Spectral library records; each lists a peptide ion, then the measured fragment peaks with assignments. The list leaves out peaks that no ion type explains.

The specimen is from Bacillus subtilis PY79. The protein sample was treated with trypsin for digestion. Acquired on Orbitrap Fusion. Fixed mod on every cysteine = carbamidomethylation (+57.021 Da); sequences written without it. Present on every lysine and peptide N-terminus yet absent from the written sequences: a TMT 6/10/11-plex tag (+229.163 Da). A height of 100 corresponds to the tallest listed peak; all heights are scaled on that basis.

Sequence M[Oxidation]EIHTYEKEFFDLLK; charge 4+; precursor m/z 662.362
110.072 79 imm. H
120.081 35 imm. F
136.076 26 imm. Y
230.171 98 intact tag
376.277 100 y1
489.361 32 y2
506.249 13 b2
591.336 19 a3
602.446 17 y3
619.332 12 b3
717.473 14 y4
1790.018 24 y10
1891.066 19 y11
Confidence: very likely